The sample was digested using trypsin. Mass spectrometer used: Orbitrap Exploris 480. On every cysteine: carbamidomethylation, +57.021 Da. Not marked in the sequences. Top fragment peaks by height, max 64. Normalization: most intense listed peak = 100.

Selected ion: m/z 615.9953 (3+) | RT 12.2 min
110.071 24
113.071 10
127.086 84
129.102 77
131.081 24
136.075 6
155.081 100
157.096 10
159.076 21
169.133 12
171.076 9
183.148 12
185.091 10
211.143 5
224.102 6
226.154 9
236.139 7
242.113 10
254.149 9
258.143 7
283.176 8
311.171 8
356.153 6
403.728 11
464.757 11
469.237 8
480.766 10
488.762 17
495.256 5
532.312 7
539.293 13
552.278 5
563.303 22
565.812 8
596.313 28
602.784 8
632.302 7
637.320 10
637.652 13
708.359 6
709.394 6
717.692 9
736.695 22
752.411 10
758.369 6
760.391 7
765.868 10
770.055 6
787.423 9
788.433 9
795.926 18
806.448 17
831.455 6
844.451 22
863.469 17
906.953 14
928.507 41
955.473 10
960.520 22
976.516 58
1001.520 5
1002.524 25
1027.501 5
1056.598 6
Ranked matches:
  GTPSGNLYKPLADEKQK (0.90)
Molecular formula: C81H132N22O27
Monoisotopic mass: 1844.9632 Da
Precursor mass error: +0.5 ppm
Share of listed intensity explained: 27%
Order taken from the database: G1-T2, G5-Y8, L11-D13, E14-K17
Peak identities: {"532.312": "y4", "831.455": "y7", "928.507": "y8", "464.757": "y8(2+)", "1056.598": "y9", "752.411": "y13(2+)", "795.926": "y14(2+)", "844.451": "y15(2+)", "563.303": "y15(3+)", "159.076": "b2", "129.102": "y1-18", "258.143": "y2-17", "131.081": "a2", "136.075": "Imm-Y"}